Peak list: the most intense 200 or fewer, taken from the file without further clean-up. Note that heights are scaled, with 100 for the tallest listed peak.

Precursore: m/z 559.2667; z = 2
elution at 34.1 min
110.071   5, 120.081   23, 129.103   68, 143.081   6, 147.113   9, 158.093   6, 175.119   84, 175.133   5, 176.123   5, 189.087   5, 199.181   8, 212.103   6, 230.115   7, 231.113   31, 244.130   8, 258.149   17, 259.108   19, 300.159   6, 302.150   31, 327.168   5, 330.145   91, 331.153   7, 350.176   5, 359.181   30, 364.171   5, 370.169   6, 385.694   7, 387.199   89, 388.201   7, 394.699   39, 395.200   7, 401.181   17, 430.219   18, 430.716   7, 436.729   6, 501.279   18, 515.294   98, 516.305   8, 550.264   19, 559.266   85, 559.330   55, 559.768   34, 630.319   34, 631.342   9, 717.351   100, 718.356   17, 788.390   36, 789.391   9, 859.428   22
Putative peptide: [-17.0265]-QFAASDKPDR - 0.99
Modified residues: cyclisation to pyroglutamate on the N-terminus; Elemental formula: C48H72N14O17; Matched intensity: 81%; Backbone bonds with an ion: 7 of 9; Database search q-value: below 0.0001; Protein: Non-specific lipid-transfer protein (LOC101254216, A0A3Q7HQ49); Order not shown by the fragments: Q1-F2, P8-D9
What each peak is:
- immonium F, 120.081
- int. AA, 143.081
- y1-NH3, 158.093
- y1, 175.119
- y1 isotope, 176.123
- int. AAS-H2O, 212.103
- int. AAS, 230.115
- a2, 231.113
- int. DK, 244.130
- b2, 259.108
- a3, 302.150
- b3, 330.145
- y6-H2O 2+, 350.176
- y6 2+, 359.181
- y3-NH3, 370.169
- y7-H2O 2+, 385.694
- y3, 387.199
- y3 isotope, 388.201
- y7 2+, 394.699
- y7 2+ isotope, 395.200
- b4, 401.181
- y8 2+, 430.219
- y8 2+ isotope, 430.716
- y4, 515.294
- parent-H2O 2+, 550.264
- parent 2+, 559.266
- parent 2+ isotope, 559.768
- y5, 630.319
- y6, 717.351
- y6 isotope, 718.356
- y7, 788.390
- y7 isotope, 789.391
- y8, 859.428

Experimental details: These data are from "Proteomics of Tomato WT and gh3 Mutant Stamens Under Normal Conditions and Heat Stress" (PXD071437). Sampled organism(s): Solanum lycopersicum. The sample: strain: Micro-Tom; material: stamens from 10 mm floral buds. The protease used was trypsin. Instrument = Q Exactive.